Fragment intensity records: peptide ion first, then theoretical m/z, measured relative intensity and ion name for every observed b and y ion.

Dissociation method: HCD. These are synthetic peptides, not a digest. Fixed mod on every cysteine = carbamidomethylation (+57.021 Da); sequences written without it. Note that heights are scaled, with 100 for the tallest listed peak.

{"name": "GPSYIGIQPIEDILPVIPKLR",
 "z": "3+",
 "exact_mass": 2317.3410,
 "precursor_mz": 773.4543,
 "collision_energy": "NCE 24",
 "peakList": {"155.08": [7, "b2+"], "175.12": [5, "y1+"], "242.11": [10, "b3+"], "405.18": [19, "b4+"], "411.78": [52, "y7++"], "468.32": [12, "y8++"], "513.35": [18, "y4+"], "518.26": [37, "b5+"], "575.28": [8, "b6+"], "626.43": [6, "y5+"], "688.37": [25, "b7+"], "751.97": [35, "y13++"], "816.00": [19, "y14++"], "822.56": [100, "y7+"], "872.54": [8, "y15++"], "901.05": [58, "y16++"], "913.48": [4, "b9+"], "957.59": [15, "y17++"], "1270.63": [9, "b12+"], "1383.72": [8, "b13+"], "1496.80": [5, "b14+"]}}

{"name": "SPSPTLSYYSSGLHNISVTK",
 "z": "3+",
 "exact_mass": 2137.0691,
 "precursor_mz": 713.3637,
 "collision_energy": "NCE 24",
 "peakList": {"147.11": [6, "y1+"], "185.09": [38, "b2+"], "248.16": [7, "y2+"], "272.12": [30, "b3+"], "369.18": [3, "b4+"], "399.73": [6, "y7++"], "434.26": [6, "y4+"], "470.22": [2, "b5+"], "484.78": [3, "y9++"], "528.30": [3, "y10++"], "571.81": [3, "y11++"], "583.31": [4, "b6+"], "653.34": [10, "y12++"], "661.39": [5, "y6+"], "670.34": [2, "b7+"], "734.88": [13, "y13++"], "739.35": [2, "b14++"], "778.39": [32, "y14++"], "798.45": [9, "y7+"], "833.40": [3, "b8+"], "834.93": [18, "y15++"], "852.92": [2, "b16++"], "885.46": [18, "y16++"], "896.43": [2, "b17++"], "933.98": [100, "y17++"], "945.97": [2, "b18++"], "977.50": [57, "y18++"], "996.47": [5, "b9+"], "996.49": [5, "b19++"], "1026.03": [2, "y19++"], "1142.62": [5, "y11+"], "1305.68": [2, "y12+"]}}

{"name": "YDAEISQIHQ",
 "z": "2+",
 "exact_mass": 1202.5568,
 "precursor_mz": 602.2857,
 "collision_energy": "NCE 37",
 "peakList": {"147.08": [13, "y1+"], "279.10": [92, "b2+"], "284.14": [100, "y2+"], "350.13": [27, "b3+"], "397.22": [20, "y3+"], "479.18": [8, "b4+"], "525.28": [5, "y4+"], "612.31": [39, "y5+"], "725.39": [21, "y6+"], "854.44": [6, "y7+"], "925.47": [10, "y8+"], "1040.50": [5, "y9+"]}}

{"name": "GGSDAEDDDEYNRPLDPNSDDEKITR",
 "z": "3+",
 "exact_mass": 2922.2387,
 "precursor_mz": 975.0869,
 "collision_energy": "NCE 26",
 "peakList": {"115.05": [4, "b2+"], "175.12": [8, "y1+"], "202.08": [8, "b3+"], "276.17": [5, "y2+"], "317.11": [18, "b4+"], "388.15": [23, "b5+"], "389.25": [4, "y3+"], "482.24": [4, "y8++"], "517.19": [12, "b6+"], "517.35": [3, "y4+"], "587.79": [100, "y10++"], "632.22": [7, "b7+"], "645.30": [8, "y11++"], "646.39": [13, "y5+"], "747.24": [4, "b8+"], "750.37": [19, "y13++"], "761.42": [7, "y6+"], "828.42": [12, "y14++"], "862.27": [6, "b9+"], "875.35": [15, "b16++"], "876.44": [4, "y7+"], "885.44": [21, "y15++"], "966.97": [27, "y16++"], "1031.50": [26, "y17++"], "1077.52": [4, "y9+"], "1089.01": [20, "y18++"], "1139.44": [4, "b21++"], "1146.52": [27, "y19++"], "1174.57": [56, "y10+"], "1204.04": [57, "y20++"], "1268.56": [47, "y21++"], "1289.60": [7, "y11+"], "1304.08": [21, "y22++"], "1361.59": [6, "y23++"], "1749.68": [10, "b16+"]}}

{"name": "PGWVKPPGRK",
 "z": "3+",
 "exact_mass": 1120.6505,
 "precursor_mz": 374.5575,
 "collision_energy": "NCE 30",
 "peakList": {"147.11": [4, "y1+"], "155.08": [15, "b2+"], "229.15": [6, "y4++"], "277.67": [58, "y5++"], "284.67": [1, "b5++"], "333.19": [19, "b6++"], "341.16": [46, "b3+"], "341.72": [11, "y6++"], "360.24": [4, "y3+"], "391.26": [4, "y7++"], "440.23": [17, "b4+"], "457.29": [67, "y4+"], "484.30": [13, "y8++"], "512.81": [49, "y9++"], "554.34": [100, "y5+"], "568.32": [10, "b5+"], "682.44": [11, "y6+"], "781.50": [3, "y7+"]}}

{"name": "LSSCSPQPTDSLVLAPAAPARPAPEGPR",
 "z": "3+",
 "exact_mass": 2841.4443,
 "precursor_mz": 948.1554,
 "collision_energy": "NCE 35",
 "peakList": {"175.12": [22, "y1+"], "201.12": [33, "b2+"], "272.17": [47, "y2+"], "288.16": [16, "b3+"], "329.19": [38, "y3+"], "595.33": [5, "y12++"], "643.85": [36, "y13++"], "679.37": [16, "y14++"], "723.38": [14, "y7+"], "735.91": [16, "y15++"], "785.45": [17, "y16++"], "841.99": [5, "y17++"], "885.50": [43, "y18++"], "943.02": [6, "y19++"], "993.54": [9, "y20++"], "1042.07": [100, "y21++"], "1154.62": [47, "y23++"]}}